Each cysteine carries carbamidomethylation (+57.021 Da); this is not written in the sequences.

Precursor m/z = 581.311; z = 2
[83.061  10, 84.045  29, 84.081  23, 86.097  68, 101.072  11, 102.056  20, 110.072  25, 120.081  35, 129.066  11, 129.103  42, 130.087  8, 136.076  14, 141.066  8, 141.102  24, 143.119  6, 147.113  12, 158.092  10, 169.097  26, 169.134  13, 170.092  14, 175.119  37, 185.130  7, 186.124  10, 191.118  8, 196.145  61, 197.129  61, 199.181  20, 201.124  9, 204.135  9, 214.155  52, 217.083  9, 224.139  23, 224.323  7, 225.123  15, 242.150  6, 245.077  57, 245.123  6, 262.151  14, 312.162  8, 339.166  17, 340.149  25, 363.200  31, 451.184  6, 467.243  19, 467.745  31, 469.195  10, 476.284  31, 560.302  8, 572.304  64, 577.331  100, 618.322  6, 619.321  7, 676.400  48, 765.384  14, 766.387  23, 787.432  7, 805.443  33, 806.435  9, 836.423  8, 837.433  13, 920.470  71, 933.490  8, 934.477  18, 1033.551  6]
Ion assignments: 175.119 y(1); 262.151 y(2); 363.200 y(3); 476.284 y(4); 577.331 y(5); 676.400 y(6); 805.443 y(7); 920.470 y(8); 1033.551 y(9); 242.150 b(2); 158.092 y(1)-NH3; 245.123 y(2)-NH3; 560.302 y(5)-NH3; 787.432 y(7)-H2O; 224.139 b(2)-H2O; 225.123 b(2)-NH3; 339.166 b(3)-H2O; 340.149 b(3)-NH3; 469.195 b(4)-NH3; 101.072 a(1); 214.155 a(2); 572.304 prec-H2O²⁺; 201.124 internal-VT; 217.083 internal-DE-CO; 245.077 internal-DE; 84.045 imm. E-H2O; 86.097 imm. L/I; 102.056 imm. E
Suggested sequence: QLDEVTLTSR 0.99
Mods: none | Chemical formula: C48H84N14O19 | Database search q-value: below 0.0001 | Source protein: ornithine aminotransferase (rocD, A0ABY6IER2) | Position in protein: 76-85 | Protein's organism: Streptomyces peucetius | Neutral mass: 1160.607 Da | Order taken from the database: none

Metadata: The origin of the sample is Streptomyces peucetius subsp. caesius. Proteolytic enzyme: trypsin. Measured on Q Exactive HF (HCD).